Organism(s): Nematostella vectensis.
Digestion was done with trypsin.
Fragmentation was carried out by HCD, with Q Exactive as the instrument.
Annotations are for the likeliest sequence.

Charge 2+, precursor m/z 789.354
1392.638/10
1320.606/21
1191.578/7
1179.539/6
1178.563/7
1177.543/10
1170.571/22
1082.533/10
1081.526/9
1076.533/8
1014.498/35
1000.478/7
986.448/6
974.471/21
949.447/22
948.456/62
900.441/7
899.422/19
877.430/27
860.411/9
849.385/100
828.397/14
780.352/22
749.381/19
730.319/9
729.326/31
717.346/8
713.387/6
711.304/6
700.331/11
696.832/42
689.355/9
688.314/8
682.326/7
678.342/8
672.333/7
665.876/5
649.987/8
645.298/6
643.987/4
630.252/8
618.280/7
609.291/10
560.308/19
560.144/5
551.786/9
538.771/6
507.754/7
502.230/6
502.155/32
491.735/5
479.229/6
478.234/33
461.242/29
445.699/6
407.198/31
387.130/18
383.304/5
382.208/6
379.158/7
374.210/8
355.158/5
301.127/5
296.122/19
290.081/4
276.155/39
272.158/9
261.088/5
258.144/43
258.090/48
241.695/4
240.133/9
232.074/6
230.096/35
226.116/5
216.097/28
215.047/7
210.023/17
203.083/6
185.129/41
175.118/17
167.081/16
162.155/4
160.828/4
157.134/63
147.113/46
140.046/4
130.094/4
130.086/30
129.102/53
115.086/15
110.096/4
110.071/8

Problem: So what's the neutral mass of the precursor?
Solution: 1576.693 Da; that is (m/z − 1.00728) times 2.

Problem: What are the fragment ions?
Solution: y1 175.118; y4 374.210; y5 461.242; y6 560.308; y7 689.355; y8 849.385; y9 948.456; y10 1076.533; y10++ 538.771; y11 1191.578; y12 1320.606; b2 258.090; b3 387.130; b4 502.155; b5 630.252; b6 729.326; y7-NH3 672.333; b6-H2O 711.304; a2 230.096; p-H2O++ 780.352; SGA internal 216.097

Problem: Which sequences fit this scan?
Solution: [+26.0157]-AC[+57.0215]EDKVC[+57.0215]EVSGAAR (prob. 85%)

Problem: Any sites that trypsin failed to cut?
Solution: 1 missed: after K5.